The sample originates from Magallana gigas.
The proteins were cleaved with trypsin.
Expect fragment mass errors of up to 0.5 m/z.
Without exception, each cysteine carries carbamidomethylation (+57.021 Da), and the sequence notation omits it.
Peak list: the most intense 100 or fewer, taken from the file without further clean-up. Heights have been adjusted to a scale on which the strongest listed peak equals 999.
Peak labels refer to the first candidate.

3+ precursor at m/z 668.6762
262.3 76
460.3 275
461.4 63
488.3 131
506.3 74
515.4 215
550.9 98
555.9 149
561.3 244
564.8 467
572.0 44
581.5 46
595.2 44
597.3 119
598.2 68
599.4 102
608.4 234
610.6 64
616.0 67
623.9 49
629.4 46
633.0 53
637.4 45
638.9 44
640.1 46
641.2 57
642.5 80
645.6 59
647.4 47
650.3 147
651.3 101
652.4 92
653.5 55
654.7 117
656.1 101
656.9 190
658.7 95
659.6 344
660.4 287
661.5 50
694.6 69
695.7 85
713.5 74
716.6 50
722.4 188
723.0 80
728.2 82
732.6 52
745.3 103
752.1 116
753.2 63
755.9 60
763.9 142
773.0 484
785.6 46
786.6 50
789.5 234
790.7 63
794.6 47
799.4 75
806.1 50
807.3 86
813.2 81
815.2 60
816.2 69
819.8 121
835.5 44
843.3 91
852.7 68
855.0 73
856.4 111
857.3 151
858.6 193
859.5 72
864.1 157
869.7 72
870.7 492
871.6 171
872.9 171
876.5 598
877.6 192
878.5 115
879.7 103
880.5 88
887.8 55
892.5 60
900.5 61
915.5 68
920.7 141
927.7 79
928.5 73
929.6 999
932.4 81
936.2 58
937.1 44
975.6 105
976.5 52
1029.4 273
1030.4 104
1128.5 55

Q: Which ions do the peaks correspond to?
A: 460.3 y(4), 561.3 y(5) +T, 660.4 y(6) +V, 789.5 y(7) +E, 876.5 y(8) +S, 975.6 y(9) +V, 488.3 y(9)++, 638.9 y(12)++ +DGE, 695.7 y(13)++ +L, 843.3 b(7), 900.5 b(8) +G, 1029.4 b(9) +E, 515.4 b(9)++, 1128.5 b(10) +V, 564.8 b(10)++, 608.4 b(11)++ +S, 722.4 b(13)++ +EV, 773.0 b(14)++ +T, 872.9 b(16)++ +SL, 929.6 b(17)++ +L, 642.5 y(6)-H2O, 597.3 b(5)-H2O, 555.9 b(10)-H2O++, 599.4 b(11)-H2O++, 763.9 b(14)-H2O++, 807.3 b(15)-H2O++, 864.1 b(16)-H2O++, 920.7 b(17)-H2O++, 461.4 y(4) M+1, 661.5 y(6) M+1, 790.7 y(7) M+1, 877.6 y(8) M+1, 976.5 y(9) M+1, 1030.4 b(9) M+1

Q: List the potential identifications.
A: DRLDDLDGEVSEVTSLLK (almost certain, 99%)

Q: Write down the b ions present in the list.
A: b7, b8, b9, b10, b11, b13, b14, b16 and b17.

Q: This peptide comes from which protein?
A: V-SNARE coiled-coil homology domain-containing protein (A0A8W8NAL8), residues 22 to 39 (other genes whose proteins hold it: 1).

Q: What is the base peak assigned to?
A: Assignment for m/z 929.6: b(17)++, i.e. the first 17 residues (DRLDDLDGEVSEVTSLL), charge 2+.

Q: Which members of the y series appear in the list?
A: y4, y5, y6, y7, y8, y9, y12 and y13.